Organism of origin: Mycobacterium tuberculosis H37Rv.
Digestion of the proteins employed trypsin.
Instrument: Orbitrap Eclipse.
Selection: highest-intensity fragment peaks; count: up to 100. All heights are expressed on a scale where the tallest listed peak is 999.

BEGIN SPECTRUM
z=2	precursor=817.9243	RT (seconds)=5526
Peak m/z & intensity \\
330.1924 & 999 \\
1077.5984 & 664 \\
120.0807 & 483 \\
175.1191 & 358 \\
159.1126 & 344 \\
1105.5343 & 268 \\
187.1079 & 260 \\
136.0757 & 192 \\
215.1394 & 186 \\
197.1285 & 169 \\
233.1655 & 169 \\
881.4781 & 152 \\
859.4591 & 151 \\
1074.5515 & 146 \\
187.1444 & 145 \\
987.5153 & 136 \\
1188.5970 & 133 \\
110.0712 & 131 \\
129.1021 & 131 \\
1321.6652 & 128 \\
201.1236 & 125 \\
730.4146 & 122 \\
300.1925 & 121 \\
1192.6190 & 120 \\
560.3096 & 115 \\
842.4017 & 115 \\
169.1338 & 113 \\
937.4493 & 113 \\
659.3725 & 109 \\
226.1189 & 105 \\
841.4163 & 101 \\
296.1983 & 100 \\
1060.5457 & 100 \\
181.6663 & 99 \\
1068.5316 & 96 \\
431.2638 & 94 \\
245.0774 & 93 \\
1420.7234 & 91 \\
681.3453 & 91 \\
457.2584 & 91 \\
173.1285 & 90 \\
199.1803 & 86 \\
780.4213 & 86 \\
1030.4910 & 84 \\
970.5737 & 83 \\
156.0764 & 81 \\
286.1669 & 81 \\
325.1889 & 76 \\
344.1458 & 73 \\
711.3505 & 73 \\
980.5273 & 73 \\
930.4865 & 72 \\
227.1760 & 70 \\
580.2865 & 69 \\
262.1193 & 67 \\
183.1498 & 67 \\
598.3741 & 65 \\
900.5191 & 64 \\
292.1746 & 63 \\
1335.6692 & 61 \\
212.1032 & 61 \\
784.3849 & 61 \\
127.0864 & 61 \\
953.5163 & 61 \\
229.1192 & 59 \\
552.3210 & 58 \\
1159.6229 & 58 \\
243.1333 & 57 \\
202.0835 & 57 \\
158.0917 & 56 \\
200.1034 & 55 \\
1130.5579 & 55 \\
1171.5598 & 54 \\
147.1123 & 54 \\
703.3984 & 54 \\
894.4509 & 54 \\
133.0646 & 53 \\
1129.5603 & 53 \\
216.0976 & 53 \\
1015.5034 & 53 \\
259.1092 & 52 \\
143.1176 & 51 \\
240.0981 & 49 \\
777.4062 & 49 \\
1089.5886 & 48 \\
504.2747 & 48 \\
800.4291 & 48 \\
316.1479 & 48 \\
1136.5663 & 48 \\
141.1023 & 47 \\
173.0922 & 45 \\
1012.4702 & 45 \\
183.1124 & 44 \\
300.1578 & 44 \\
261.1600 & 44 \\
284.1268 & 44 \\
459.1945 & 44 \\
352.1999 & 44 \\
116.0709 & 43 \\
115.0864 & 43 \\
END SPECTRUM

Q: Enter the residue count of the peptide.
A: 16 amino acid residues.

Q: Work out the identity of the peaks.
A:
y1 +K 147.1123
y4 +NAV 431.2638
y5 +E 560.3096
y6 +V 659.3725
y7 +A 730.4146
y8 +E 859.4591
y9 +A 930.4865
y10 +G 987.5153
y11 +S 1074.5515
y12 +N 1188.5970
y13 +F 1335.6692
b2 +SV 187.1079
b3 +L 300.1925
y1-H2O 129.1021
y12-NH3 1171.5598
a2 159.1126
int SGA 216.0976
int EAV 300.1578
imm F 120.0807

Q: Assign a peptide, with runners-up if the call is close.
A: SVLFNSGAEAVENAVK, 99%

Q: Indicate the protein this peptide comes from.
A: 4-aminobutyrate aminotransferase (gabT, P9WQ79), residues 120 to 135.

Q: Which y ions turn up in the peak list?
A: y1, y4, y5, y6, y7, y8, y9, y10, y11, y12 and y13.

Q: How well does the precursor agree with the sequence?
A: The error is +1.8 ppm relative to the theoretical m/z of 817.9229.

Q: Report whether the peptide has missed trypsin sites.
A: No.